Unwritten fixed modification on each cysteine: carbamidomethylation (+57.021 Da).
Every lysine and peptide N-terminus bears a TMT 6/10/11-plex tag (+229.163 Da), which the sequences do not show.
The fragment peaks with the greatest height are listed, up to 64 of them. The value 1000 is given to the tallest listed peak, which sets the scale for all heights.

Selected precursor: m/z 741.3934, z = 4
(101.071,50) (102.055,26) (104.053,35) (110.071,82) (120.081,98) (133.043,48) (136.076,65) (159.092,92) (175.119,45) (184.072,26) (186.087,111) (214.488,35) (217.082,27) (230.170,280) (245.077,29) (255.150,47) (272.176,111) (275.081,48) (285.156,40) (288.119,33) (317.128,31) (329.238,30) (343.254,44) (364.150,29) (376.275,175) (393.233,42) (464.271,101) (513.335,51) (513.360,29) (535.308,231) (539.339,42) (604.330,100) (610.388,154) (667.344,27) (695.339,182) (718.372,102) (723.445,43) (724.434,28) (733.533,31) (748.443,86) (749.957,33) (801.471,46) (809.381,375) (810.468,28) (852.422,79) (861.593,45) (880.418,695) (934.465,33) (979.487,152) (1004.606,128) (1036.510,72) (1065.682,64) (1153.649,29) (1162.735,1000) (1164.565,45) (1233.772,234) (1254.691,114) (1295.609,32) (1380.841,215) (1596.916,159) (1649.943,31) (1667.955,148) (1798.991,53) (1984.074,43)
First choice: YAACNAVGQMATDFAPGFQKK, probability 99%
Error: -0.2 ppm; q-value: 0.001; Protein match: Importin-5 (IPO5, O00410); Protein positions: 417-437; Taxon: Homo sapiens; Observed mass: 2961.544 Da; Stretches of unproven order: G17-F18
Fragment assignments: y(1) = 376.275, y(2) = 733.533, y(3) = 861.593, y(5) = 1065.682, y(6) = 1162.735, y(7) = 1233.772, y(8) = 1380.841, y(9) 2+ = 748.443, y(10) = 1596.916, y(11) = 1667.955, y(12) = 1798.991, y(14) = 1984.074, b(1) = 393.233, b(2) = 464.271, b(3) = 535.308, b(4) = 695.339, b(5) = 809.381, b(6) = 880.418, b(7) = 979.487, b(8) = 1036.510, b(9) = 1164.565, b(10) = 1295.609, y(11)-H2O = 1649.943, a(4) = 667.344, a(6) = 852.422, int. NA = 186.087, int. TD = 217.082, int. CN = 275.081, int. NAV = 285.156, int. ATD = 288.119, int. GQM = 317.128, int. TDF = 364.150, imm(Q) = 101.071, imm(M) = 104.053, imm(F) = 120.081, imm(C(cam)) = 133.043, imm(Y) = 136.076, tag ion = 230.170

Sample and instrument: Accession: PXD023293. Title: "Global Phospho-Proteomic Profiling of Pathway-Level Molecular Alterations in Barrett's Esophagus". Sample: Homo sapiens. Sample conditions: material: esophageal biopsy; multiplexed: Barrett's esophagus, paired adjacent normal and non-Barrett's control biopsies. The enzyme used for digestion was trypsin. Mass spectrometer used: Q Exactive HF-X. Note that fragments of known charge are reported as if singly charged.